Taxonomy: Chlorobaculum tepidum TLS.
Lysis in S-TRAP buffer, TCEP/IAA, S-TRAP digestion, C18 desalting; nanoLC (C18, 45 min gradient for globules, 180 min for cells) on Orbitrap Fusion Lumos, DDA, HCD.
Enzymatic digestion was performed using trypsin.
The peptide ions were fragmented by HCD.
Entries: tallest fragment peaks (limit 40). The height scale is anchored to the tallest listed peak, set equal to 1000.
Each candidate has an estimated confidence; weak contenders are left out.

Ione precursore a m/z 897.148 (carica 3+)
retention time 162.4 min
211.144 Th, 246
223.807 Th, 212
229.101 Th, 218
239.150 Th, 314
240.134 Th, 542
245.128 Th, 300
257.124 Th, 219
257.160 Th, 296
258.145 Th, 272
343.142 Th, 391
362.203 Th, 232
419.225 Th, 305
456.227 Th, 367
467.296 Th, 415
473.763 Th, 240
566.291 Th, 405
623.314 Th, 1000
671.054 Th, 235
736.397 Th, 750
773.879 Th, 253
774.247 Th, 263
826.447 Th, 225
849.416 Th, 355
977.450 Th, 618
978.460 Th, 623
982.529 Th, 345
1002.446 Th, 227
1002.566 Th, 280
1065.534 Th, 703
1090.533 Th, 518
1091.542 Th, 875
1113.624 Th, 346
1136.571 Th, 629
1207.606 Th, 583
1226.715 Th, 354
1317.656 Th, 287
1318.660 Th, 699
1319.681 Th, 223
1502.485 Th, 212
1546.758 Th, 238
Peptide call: KQPLPFTTSLLQQAASNQLGFGSQK
Confidence: confident
Also possible: none found
Modifications: none | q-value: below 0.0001 | Protein's organism: Chlorobaculum tepidum | Neutral mass: 2688.422 Da
Labelled peaks:
- y6, 623.314
- y7, 736.397
- y10, 1065.534
- y11, 1136.571
- y12, 1207.606
- b2-NH3, 240.134
- b4, 467.296
- y5, 566.291
- b11, 1226.715
- b10, 1113.624
- b9-H2O, 982.529
- b2-H2O, 239.150
- y4, 419.225
- int. PF, 245.128
- b2, 257.160
- y13-H2O, 1317.656
- y2-NH3, 258.145
- int. PL, 211.144
- y3, 362.203
- int. QQ, 257.124